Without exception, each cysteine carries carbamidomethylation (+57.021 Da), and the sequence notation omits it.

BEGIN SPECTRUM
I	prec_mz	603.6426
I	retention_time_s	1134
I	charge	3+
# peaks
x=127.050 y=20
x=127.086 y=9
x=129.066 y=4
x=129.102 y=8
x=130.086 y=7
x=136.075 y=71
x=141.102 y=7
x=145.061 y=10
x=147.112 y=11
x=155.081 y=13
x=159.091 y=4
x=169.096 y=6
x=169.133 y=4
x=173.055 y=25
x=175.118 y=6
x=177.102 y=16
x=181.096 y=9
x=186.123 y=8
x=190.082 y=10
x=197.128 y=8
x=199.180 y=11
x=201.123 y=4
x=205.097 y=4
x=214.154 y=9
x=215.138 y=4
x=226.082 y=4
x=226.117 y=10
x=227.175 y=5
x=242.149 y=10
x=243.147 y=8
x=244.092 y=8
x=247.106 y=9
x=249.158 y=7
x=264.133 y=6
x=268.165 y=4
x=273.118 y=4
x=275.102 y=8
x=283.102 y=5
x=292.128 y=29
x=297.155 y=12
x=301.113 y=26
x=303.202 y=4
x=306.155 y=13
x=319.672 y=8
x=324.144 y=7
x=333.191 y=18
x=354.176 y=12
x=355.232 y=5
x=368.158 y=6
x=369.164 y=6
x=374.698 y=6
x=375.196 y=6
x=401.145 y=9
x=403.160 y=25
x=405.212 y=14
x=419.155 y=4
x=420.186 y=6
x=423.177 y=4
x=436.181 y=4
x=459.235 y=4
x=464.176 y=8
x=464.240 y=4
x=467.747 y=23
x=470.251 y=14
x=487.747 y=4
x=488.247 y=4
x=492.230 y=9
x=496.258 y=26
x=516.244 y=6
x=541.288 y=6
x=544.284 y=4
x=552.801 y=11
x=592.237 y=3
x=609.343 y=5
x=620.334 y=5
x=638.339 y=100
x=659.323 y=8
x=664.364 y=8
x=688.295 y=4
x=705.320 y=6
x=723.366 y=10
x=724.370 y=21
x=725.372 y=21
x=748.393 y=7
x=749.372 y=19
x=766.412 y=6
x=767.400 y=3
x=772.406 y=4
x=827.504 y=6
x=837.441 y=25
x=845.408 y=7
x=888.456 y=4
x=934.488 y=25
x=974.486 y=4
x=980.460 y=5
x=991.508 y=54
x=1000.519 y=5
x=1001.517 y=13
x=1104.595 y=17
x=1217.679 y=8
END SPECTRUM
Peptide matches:
#1 GDQYQLLGPAQPAHWK	99%
Chemical formula: C83H121N23O23 | Precursor mass error: +3.0 ppm | Share of listed intensity explained: 69% | Cleavages seen: 13 of 15 | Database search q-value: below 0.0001 | Measured neutral mass: 1807.906 Da | Residues whose order the peaks leave open: G1-D2, A10-Q11
Annotated peaks: y1 147.11, y2 333.19, y3 470.25, y4 541.29, y5 638.34, y5^2+ 319.67, y7 837.44, y8 934.49, y8^2+ 467.75, y9 991.51, y9^2+ 496.26, y10 1104.60, y10^2+ 552.80, y11 1217.68, y11^2+ 609.34, b2 173.06, b3 301.11, b4 464.18, b5 592.24, b6 705.32, y1-18 129.10, y1-17 130.09, y6-17 749.37, y8-17^2+ 459.24, y9-17 974.49, y9-17^2+ 487.75, y10-17^2+ 544.28, b3-18 283.10, b6-17 688.30, a2 145.06, a3 273.12, a4 436.18, internal-GP-28 127.09, internal-PA-28 141.10, internal-GP 155.08, internal-PA 169.10, internal-LL-28 199.18, internal-QL-28 214.15, internal-QP 226.12, internal-LL 227.18, internal-QL 242.15, internal-DQ 244.09, internal-QY-28 264.13, internal-LGP 268.17, internal-QY 292.13, internal-PAQ 297.16, internal-PAH 306.16, internal-HW 324.14, internal-GPAQ 354.18, internal-QLL 355.23, internal-YQL 405.21, internal-QYQ 420.19, imm. Y 136.08, imm. W 159.09, y9-17^2+ isotope 488.25

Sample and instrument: organism=Canis lupus lupus. Sample conditions: material: periodontal ligament stem cells. Cleavage enzyme: trypsin. The instrument used was Q Exactive.